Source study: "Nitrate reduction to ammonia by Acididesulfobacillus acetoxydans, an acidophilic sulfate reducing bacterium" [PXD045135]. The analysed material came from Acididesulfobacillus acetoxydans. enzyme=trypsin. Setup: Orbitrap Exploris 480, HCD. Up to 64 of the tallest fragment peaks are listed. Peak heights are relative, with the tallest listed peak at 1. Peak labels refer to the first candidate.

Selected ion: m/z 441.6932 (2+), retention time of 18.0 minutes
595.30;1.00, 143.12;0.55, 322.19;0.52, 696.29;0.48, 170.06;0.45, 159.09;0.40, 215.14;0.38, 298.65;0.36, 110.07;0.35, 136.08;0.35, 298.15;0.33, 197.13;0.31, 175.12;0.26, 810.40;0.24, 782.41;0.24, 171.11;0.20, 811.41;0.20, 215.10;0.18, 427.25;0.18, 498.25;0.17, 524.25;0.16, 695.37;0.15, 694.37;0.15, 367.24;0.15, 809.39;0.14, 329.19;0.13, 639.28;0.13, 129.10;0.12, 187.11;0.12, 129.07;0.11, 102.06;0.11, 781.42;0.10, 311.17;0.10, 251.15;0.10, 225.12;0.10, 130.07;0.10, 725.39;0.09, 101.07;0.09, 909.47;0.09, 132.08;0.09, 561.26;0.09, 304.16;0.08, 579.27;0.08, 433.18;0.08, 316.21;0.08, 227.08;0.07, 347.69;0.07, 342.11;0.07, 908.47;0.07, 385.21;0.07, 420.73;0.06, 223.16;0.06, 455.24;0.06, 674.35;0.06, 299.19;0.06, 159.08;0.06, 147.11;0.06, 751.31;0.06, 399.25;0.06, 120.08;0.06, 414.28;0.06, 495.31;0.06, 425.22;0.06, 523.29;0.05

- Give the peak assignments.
  175.12 (y1); 322.19 (y2); 524.25 (y4); 639.28 (y5); 696.29 (y6); 433.18 (precursor-17^2+); 120.08 (F immonium); 159.09 (W immonium)

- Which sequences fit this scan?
  - WGDSDFR, 0.99
Likely co-fragmented peptide: EIGIVDVPGHER (3+, m/z 440.90): 304.16 (y2); 498.25 (y4); 595.30 (y5); 694.37 (y6); 809.39 (y7); 908.47 (y8)